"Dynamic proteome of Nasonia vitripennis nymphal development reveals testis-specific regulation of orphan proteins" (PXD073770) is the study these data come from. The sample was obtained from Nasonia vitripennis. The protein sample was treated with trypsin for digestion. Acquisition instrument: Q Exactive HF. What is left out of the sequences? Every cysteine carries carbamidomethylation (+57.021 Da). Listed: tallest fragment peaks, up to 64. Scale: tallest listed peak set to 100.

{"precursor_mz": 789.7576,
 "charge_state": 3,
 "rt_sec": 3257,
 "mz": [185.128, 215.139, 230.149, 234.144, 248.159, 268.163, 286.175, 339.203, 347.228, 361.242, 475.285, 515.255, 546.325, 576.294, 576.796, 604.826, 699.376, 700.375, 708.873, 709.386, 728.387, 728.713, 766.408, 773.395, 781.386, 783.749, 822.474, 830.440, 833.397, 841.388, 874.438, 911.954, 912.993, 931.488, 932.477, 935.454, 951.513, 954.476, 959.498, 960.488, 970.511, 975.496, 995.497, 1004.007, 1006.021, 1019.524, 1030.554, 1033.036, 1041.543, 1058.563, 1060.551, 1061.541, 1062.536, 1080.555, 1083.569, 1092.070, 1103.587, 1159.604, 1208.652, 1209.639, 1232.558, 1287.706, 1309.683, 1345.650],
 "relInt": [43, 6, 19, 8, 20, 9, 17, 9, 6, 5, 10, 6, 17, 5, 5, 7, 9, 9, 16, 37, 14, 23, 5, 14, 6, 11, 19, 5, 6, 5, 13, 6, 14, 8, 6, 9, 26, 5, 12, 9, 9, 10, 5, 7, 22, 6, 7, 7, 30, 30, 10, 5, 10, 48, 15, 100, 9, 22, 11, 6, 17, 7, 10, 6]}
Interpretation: AITAADRPYVTKEELYANLTK (prob. 99%)
Elemental formula: C106H171N27O34; Calculated monoisotopic mass: 2366.2482 Da; Mass error: +1.2 ppm; Share of listed intensity explained: 73%; Bond coverage: 17 of 20
Marked peaks:
  1092.070 y19++
  1080.555 y9
  185.128 b2
  709.386 y6
  1041.543 y18++
  1058.563 b10
  951.513 y8
  1006.021 y17++
  1159.604 b11
  248.159 y2
  230.149 y2-H2O
  822.474 y7
  286.175 b3
  546.325 y5
  708.873 b13++
  773.395 b14++
  912.993 y15++
  959.498 b9
  1208.652 y10
  783.749 precursor-H2O+++
  1060.551 b19++
  475.285 y4
  1062.536 y9-H2O
  1309.683 y11
  970.511 y16++
  339.203 b4-H2O
  699.376 b7
  268.163 b3-H2O
  1004.007 b18++
  1287.706 b12
  1033.036 y18-NH3++
  604.826 y10++
  215.139 internal-IT
  361.242 y3
  995.497 b18-NH3++